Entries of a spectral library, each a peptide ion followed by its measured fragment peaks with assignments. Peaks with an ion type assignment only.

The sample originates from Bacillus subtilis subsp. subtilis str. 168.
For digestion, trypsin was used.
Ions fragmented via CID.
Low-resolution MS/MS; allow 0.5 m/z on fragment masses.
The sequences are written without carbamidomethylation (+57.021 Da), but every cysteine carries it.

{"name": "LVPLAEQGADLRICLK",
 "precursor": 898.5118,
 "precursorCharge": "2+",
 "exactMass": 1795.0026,
 "peaks": [[687.65,42,"y12++"],[689.50,26,"y5"],[783.72,83,"y14-H2O++"],[792.72,1000,"y14++"],[802.60,128,"y6"],[803.61,40,"y6 iso1"],[842.22,21,"y15++"],[917.61,20,"y7"],[994.67,24,"b10"],[995.64,14,"b10 iso1"],[1045.72,61,"y9"],[1046.69,27,"y9 iso1"],[1173.74,34,"y10"],[1174.76,20,"y10 iso1"],[1263.83,23,"b12"],[1302.81,33,"y11"],[1303.90,19,"y11 iso1"],[1373.86,21,"y12"],[1374.89,19,"y12 iso1"],[1584.09,32,"y14"],[1585.06,16,"y14 iso1"],[1650.04,12,"b15"]]}
P(correct): 99%